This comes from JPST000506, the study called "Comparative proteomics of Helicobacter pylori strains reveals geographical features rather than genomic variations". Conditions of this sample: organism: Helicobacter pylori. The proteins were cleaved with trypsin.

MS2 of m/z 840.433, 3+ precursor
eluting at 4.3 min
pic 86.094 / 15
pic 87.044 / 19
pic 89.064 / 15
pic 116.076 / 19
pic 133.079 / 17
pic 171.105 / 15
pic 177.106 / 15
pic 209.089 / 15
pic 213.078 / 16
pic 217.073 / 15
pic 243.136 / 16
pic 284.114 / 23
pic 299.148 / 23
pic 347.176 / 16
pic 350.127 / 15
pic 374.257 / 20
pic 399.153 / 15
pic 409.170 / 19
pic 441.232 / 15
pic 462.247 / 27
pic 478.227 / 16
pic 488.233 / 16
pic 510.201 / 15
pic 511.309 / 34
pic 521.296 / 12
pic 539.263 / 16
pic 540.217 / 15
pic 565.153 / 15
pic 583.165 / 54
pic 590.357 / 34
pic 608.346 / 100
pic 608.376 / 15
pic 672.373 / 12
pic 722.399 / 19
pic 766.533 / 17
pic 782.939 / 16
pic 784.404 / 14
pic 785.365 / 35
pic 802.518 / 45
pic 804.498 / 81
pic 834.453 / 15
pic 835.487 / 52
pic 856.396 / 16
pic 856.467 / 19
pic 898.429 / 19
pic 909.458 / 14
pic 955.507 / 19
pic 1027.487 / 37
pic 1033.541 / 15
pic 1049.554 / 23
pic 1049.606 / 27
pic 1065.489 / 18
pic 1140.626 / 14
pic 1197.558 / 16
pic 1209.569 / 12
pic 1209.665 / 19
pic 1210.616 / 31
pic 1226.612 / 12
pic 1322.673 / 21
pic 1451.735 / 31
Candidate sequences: {"IGPNASVSEVLELC[Carbamidomethyl]DVLNPHNLK isolated at M+1": "30%", "IGPN[Deamidated]ASVSEVLELC[Carbamidomethyl]DVLNPHNLK": "25%", "IGPN[Deamidated]ASVSEVLELC[Carbamidomethyl]DVLNPHNIK": "25%"}
Ion assignments (first sequence): 86.094 -> imm. L/I, 462.247 -> int(LNPH), 511.309 -> y4, 608.346 -> y5, 722.399 -> y6, 782.939 -> y13²⁺, 834.453 -> precursor-NH3³⁺, 835.487 -> y7, 1033.541 -> y18²⁺, 1049.554 -> y9, 1209.569 -> y10, 1322.673 -> y11, 1451.735 -> y12